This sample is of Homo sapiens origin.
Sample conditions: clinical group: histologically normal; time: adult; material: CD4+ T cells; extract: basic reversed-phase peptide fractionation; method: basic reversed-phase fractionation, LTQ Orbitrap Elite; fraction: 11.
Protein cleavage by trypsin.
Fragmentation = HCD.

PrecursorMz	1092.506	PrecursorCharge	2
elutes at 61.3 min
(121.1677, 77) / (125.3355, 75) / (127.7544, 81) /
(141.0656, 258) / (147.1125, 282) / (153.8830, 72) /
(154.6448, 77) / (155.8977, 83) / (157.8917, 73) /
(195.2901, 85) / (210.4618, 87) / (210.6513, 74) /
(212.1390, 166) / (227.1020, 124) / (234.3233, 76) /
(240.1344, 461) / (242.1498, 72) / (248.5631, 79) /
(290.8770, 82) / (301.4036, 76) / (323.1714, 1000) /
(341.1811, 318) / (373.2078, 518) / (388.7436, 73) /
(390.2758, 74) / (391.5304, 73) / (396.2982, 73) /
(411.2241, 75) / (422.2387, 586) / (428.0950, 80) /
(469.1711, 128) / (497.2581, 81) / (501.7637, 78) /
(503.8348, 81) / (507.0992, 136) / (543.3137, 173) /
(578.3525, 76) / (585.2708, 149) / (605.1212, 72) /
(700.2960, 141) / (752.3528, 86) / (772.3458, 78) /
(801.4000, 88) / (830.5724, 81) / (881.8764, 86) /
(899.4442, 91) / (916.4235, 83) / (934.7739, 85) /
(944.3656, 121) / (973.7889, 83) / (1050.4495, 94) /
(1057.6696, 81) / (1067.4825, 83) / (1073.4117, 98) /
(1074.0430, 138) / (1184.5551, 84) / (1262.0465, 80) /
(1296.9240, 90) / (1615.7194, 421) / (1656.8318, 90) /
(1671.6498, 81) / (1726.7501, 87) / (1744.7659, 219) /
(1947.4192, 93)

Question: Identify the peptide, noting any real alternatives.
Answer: (+43.01)-PVTVEPMDQLDDEEGLPEK (almost certain)

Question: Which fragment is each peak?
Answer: 141.07 [b(1)], 147.11 [y(1)], 212.14 [a(2)], 227.10 [internal EP], 240.13 [b(2)], 242.15 [internal QL], 323.17 [b(3)-H2O], 341.18 [b(3)], 373.21 [y(3)], 422.24 [b(4)-H2O], 543.31 [y(5)], 585.27 [internal PMDQL], 700.30 [internal PMDQLD], 801.40 [y(7)], 916.42 [y(8)], 1615.72 [y(14)], 1726.75 [y(15)-H2O], 1744.77 [y(15)]